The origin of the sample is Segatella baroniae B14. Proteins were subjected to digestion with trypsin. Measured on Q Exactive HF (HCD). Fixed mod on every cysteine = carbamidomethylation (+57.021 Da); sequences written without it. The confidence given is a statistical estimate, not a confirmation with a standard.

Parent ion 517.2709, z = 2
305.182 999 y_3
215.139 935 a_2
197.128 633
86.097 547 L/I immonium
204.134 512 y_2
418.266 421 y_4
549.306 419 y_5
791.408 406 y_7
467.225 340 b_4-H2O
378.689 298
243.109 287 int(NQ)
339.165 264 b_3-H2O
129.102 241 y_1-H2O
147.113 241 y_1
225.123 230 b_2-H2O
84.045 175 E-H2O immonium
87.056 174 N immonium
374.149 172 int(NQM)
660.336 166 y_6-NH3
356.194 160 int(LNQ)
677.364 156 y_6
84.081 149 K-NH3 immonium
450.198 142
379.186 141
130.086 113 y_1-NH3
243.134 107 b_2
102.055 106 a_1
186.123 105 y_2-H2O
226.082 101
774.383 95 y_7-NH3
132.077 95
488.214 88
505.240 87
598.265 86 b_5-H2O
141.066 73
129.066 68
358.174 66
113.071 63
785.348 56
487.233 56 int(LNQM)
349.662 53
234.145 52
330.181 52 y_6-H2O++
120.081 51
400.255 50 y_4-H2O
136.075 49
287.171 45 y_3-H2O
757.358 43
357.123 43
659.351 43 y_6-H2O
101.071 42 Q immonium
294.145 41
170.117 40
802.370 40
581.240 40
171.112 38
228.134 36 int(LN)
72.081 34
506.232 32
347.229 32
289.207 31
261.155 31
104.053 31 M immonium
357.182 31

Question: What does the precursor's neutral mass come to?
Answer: 1032.527 Da, where the mass equals 2 times (m/z − 1.00728).

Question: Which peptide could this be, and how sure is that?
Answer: ELNQMITGK, 0.99

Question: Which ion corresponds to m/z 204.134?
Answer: The identity of the m/z 204.134 peak is y_2: the last 2 residues (GK), charge 1+.

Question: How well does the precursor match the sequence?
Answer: The error is -0.1 ppm relative to the theoretical m/z of 517.2710.

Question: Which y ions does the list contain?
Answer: y1, y2, y3, y4, y5, y6 and y7.

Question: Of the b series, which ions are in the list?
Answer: b2.